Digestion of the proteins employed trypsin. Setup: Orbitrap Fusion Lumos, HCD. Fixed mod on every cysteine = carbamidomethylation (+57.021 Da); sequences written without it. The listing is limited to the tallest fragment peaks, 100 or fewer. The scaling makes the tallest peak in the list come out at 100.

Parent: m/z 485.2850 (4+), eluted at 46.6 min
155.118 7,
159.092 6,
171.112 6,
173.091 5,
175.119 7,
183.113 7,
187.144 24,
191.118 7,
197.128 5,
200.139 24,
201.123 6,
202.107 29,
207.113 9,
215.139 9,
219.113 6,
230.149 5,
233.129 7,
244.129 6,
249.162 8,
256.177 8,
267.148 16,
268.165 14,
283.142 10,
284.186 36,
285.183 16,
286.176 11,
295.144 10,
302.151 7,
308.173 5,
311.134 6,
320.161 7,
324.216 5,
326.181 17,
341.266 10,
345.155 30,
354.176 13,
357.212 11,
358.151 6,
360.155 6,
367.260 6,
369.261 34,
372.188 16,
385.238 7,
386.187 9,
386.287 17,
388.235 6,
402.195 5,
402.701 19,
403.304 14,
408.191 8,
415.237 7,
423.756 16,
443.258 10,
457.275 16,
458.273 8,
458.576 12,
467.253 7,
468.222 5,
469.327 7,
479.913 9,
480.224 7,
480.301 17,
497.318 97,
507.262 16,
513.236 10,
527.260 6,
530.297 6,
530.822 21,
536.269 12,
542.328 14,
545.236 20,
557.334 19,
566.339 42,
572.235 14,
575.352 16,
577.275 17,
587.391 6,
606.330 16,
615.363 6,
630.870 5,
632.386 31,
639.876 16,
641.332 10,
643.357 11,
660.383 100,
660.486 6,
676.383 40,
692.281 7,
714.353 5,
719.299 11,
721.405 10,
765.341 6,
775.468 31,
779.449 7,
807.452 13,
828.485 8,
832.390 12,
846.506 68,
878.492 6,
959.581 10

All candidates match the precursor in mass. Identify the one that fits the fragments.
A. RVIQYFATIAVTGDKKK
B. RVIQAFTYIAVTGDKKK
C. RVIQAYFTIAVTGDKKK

The answer is A. Matched ions (b and y): 19 for A, 13 for B and 15 for C.

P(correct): 99%
Fragment annotation: 171.112 [internal AV]; 173.091 [internal AT]; 183.113 [internal VT-H2O]; 187.144 [internal TI-CO]; 191.118 [internal FA-CO]; 197.128 [internal TI-H2O]; 201.123 [internal VT]; 215.139 [internal TI]; 219.113 [internal FA]; 244.129 [internal DK]; 249.162 [b4 2+]; 256.177 [b2]; 268.165 [internal ATI-H2O]; 286.176 [internal ATI]; 302.151 [internal FAT-H2O]; 320.161 [internal FAT]; 341.266 [a3]; 357.212 [internal ATIA]; 369.261 [b3]; 388.235 [y7 2+]; 402.195 [internal TGDK]; 403.304 [y3]; 423.756 [y8 2+]; 469.327 [a4]; 480.301 [y9 2+]; 497.318 [b4]; 530.822 [y10 2+]; 557.334 [y5-H2O]; 566.339 [y11 2+]; 575.352 [y5]; 630.870 [y12-H2O 2+]; 632.386 [a5]; 639.876 [y12 2+]; 643.357 [b5-NH3]; 660.383 [b5]; 721.405 [y13 2+]; 775.468 [y7]; 807.452 [b6]; 828.485 [y8-H2O]; 846.506 [y8]; 878.492 [b7]; 959.581 [y9]